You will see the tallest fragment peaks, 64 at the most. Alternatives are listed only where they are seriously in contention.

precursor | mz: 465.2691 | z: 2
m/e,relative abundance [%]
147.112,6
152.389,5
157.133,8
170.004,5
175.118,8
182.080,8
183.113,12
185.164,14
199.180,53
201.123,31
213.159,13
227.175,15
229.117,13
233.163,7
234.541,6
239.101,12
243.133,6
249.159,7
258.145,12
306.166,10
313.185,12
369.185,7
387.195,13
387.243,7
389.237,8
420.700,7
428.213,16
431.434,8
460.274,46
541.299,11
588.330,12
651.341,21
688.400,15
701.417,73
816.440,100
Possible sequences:
- LDLQALEK (confidence 99%)
Modified residues: none; Molecular formula: C41H72N10O14; Mass error: +0.8 ppm; Share of listed intensity explained: 57%; Protein match: Pyruvate carboxylase, mitochondrial (PC, P11498); Measured neutral mass: 928.524 Da; Cleavage: one end was not made by the enzyme
Fragment matches:
- 816.440: y7
- 701.417: y6
- 460.274: y4
- 201.123: a2
- 428.213: int DLQA
- 229.117: b2
- 258.145: y2-H2O
- 588.330: y5
- 313.185: int LQA
- 541.299: b5
- 389.237: y3
- 243.133: int LE
- 147.112: y1

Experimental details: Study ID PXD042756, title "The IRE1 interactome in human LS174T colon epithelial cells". Organism(s): Homo sapiens. Conditions of this sample: strain: LS174T; material: colon epithelial cell line. Proteolysis: trypsin. MS instrument: Q Exactive. Note that fragments of known charge are reported as if singly charged.